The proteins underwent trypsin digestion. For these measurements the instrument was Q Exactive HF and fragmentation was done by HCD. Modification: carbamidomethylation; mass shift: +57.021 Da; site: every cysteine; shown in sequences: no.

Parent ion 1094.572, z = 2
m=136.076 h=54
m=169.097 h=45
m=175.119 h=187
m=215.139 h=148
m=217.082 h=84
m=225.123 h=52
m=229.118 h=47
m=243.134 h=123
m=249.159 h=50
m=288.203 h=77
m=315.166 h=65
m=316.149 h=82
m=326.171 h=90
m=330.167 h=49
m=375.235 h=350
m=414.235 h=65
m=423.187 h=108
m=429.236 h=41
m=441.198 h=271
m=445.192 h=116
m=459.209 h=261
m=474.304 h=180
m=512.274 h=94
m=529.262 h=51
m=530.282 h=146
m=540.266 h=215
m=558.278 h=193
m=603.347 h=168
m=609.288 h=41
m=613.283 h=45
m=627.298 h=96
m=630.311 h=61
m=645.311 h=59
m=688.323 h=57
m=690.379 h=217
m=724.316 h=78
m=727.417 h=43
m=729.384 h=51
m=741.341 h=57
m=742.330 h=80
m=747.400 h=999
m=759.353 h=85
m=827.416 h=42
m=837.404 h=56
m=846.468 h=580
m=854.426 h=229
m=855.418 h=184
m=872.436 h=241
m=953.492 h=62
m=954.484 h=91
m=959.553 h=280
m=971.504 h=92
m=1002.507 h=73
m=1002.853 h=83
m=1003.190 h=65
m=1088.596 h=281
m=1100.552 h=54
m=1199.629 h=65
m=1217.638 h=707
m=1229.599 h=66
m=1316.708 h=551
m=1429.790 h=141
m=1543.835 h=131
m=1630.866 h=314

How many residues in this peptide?
Length: 20 residues.

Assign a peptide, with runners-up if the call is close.
#1 ELTDVSNLVEEIVGSEVSIR (99%)

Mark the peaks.
747.400: y7+; 1217.638: y11+; 846.468: y8+; 1316.708: y12+; 375.235: y3+; 1630.866: y15+; 1088.596: y10+; 959.553: y9+; 441.198: b4-H2O+; 459.209: b4+; 872.436: b8+; 854.426: b8-H2O+; 690.379: y6+; 540.266: b5-H2O+; 558.278: b5+; 175.119: y1+; 855.418: b8-NH3+; 474.304: y4+; 603.347: y5+; 215.139: a2+; 530.282: a5+; 1429.790: y13+; 1543.835: y14+; 243.134: b2+; 627.298: b6-H2O+; 971.504: b9+; 954.484: b9-NH3+; 326.171: b3-H2O+; 759.353: b7+; 217.082: internal-TD; 316.149: internal-TDV; 742.330: b7-NH3+; 288.203: y2+; 1229.599: b11+; 1199.629: y11-H2O+; 315.166: internal-SNL; 414.235: internal-VSNL; 953.492: b9-H2O+; 645.311: b6+; 741.341: b7-H2O+; 1100.552: b10+; 225.123: b2-H2O+; 729.384: y7-H2O+; 330.167: internal-LTD; 229.118: internal-VE; 429.236: internal-LTDV

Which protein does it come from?
Aspartate--tRNA ligase 1, cytoplasmic (At4g26870, Q8H104), residues 72 to 91 (not unique: other genes encoding it, 3).

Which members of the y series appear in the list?
y1, y2, y3, y4, y5, y6, y7, y8, y9, y10, y11, y12, y13, y14 and y15.

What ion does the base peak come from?
You are looking at y7+ at m/z 747.400, which corresponds to the last 7 residues (GSEVSIR), charge 1+.

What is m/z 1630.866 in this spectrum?
m/z 1630.866 is assigned as y15+, that is, the last 15 residues (SNLVEEIVGSEVSIR), charge 1+.